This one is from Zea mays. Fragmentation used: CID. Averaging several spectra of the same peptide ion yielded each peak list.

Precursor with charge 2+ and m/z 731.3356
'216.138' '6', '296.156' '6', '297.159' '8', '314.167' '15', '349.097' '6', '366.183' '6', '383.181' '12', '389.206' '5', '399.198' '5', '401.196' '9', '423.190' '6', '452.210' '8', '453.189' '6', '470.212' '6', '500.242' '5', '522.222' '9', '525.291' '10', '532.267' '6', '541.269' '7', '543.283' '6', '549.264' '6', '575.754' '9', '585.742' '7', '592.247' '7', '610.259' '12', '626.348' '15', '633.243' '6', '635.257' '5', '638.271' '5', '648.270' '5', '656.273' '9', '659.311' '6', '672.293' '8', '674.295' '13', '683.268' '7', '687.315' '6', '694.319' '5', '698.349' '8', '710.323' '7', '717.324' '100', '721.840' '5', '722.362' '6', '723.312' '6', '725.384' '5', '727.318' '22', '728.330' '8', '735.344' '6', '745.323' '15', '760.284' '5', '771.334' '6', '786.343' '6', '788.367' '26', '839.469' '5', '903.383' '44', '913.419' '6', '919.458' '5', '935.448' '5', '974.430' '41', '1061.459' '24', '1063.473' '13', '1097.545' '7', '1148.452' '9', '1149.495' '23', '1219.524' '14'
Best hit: ELASSADAPAC[Carbamidomethyl]DVR (99%)
PTMs: carbamidomethylation on C11 | Calculated mass: 1460.6566 Da | Bonds covered: 9 of 13
Peak assignments: 296.16 (b3-H2O), 314.17 (b3), 383.18 (b4-H2O), 389.21 (y3), 401.20 (b4), 452.21 (y8++), 470.21 (b5-H2O), 522.22 (y10-H2O++), 541.27 (b6-H2O), 610.26 (y12++), 656.27 (b7-H2O), 674.30 (b7), 717.32 (y6), 727.32 (b8-H2O), 728.33 (b8-H2O isotope), 745.32 (b8), 771.33 (y7-NH3), 788.37 (y7), 903.38 (y8), 913.42 (b10), 974.43 (y9), 1061.46 (y10), 1148.45 (y11), 1219.52 (y12)